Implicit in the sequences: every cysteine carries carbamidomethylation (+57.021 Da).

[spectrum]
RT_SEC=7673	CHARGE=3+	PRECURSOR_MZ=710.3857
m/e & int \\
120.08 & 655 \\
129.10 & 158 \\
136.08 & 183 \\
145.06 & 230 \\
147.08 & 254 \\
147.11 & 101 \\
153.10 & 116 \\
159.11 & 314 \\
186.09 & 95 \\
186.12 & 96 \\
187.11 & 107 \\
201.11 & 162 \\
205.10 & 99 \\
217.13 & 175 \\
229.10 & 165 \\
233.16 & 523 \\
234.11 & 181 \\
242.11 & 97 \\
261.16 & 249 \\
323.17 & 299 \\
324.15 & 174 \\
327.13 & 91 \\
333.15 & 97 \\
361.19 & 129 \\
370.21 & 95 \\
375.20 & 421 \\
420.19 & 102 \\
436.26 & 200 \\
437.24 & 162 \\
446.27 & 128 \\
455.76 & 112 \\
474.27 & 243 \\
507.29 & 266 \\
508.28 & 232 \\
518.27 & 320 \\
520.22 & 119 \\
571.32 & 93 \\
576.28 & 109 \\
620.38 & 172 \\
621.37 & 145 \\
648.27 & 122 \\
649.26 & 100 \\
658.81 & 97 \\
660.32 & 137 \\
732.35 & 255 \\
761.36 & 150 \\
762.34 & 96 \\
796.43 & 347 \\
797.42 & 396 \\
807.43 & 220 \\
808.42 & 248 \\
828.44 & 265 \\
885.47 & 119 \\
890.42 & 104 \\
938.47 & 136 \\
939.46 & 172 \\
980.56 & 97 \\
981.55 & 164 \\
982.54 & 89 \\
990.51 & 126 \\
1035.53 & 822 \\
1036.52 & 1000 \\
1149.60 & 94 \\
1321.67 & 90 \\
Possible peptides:
  FINVPPQ[Deamidated]IALPMYQQLQK (leaning, 70%)
  FINVPPQIALPMYQ[Deamidated]QLQK (doubtful, 10%)
  FINVPPQIALPMYQQLQ[Deamidated]K (doubtful, 10%)
  FINVPPQIALPMYQQ[Deamidated]LQK (doubtful, 5%)
Protein: BRCA2 and CDKN1A-interacting protein (BCCIP, Q9P287); Residues: 184-201; Neutral mass: 2128.135 Da
Peak assignments, taking the likeliest candidate: 120.08 (immonium F), 129.10 (y1-H2O), 136.08 (immonium Y), 147.11 (y1), 233.16 (a2), 261.16 (b2), 370.21 (QQL internal), 375.20 (b3), 420.19 (YQQ internal), 437.24 (PPQ[Deamidated]I internal), 446.27 (a4), 474.27 (b4), 508.28 (PPQ[Deamidated]IA internal), 518.27 (y8^2), 520.22 (PMYQ internal), 571.32 (b5), 797.42 (b7), 807.43 (y6), 828.44 (y14^2), 938.47 (y7), 1035.53 (y8)

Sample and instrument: Sampled organism(s): Homo sapiens. The peptides come from proteins digested with trypsin. Ions fragmented via HCD.